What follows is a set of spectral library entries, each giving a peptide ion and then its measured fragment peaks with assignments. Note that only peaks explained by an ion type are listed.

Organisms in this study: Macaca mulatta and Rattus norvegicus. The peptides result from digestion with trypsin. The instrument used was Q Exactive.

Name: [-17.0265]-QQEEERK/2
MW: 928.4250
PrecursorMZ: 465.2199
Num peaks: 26
84.045 69 a1
84.081 63 immonium K-NH3
102.055 30 immonium E
112.087 9 immonium R-NH3
129.102 60 y1-H2O
130.086 22 y1-NH3
147.113 38 y1
212.103 35 a2
223.070 11 b2-NH3
240.098 100 b2
241.080 13 internal EE-H2O
259.091 13 internal EE
303.214 48 y2
336.669 21 y5-H2O++
352.114 21 b3-NH3
369.140 17 b3
414.244 10 y3-H2O
432.256 44 y3
456.213 12 prec-H2O++
456.706 41 prec-NH3++
543.286 20 y4-H2O
544.237 8 internal EEER
561.298 48 y4
672.331 21 y5-H2O
690.341 54 y5
783.328 11 b6
Confidence: 98%